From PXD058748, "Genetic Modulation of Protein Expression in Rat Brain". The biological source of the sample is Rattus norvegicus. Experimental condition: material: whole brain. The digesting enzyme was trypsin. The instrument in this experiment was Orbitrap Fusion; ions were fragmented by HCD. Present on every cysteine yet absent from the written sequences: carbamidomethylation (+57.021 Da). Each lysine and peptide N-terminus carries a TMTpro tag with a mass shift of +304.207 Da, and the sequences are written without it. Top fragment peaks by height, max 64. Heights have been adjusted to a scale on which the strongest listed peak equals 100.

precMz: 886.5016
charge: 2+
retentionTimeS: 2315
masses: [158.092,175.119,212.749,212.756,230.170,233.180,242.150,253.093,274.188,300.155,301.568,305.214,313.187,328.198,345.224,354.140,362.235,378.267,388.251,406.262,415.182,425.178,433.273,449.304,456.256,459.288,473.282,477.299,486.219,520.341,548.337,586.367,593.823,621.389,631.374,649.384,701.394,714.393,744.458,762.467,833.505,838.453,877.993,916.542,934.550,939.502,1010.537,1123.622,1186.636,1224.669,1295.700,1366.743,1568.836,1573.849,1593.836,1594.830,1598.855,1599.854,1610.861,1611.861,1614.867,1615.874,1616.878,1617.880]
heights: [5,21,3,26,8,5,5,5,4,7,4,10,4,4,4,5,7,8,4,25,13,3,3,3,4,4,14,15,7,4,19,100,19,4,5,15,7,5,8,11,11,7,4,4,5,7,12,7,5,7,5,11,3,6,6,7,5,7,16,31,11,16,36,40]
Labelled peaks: 175.119 y1, 274.188 y2, 345.224 y3, 473.282 y4, 586.367 y5, 701.394 y6, 838.453 y7, 939.502 y8, 1010.537 y9, 1123.622 y10, 1224.669 y11, 1295.700 y12, 1366.743 y13, 406.262 b1, 477.299 b2, 548.337 b3, 649.384 b4, 762.467 b5, 833.505 b6, 934.550 b7, 1186.636 b9, 593.823 b9²⁺, 714.393 b11²⁺, 158.092 y1-NH3, 328.198 y3-NH3, 456.256 y4-NH3, 459.288 b2-H2O, 631.374 b4-H2O, 744.458 b5-H2O, 916.542 b7-H2O, 378.267 a1, 449.304 a2, 520.341 a3, 621.389 a4, 877.993 precursor-NH3²⁺, 242.150 internal LQ, 253.093 internal HD, 313.187 internal LQA, 354.140 internal THD, 425.178 internal ATHD, 305.214 cleaved tag
First choice: TAATIATHDLQAVR (very strong)
Molecular formula: C70[13C]7H131N21[15N]2O24
Error: -1.5 ppm
Backbone bonds with an ion: 13 of 13
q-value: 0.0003
Protein: Leucine rich repeat containing 47 (Lrrc47, F1LT49)
Residues: 390-403
Organism: Rattus norvegicus
Order not fixed by the main ion series: none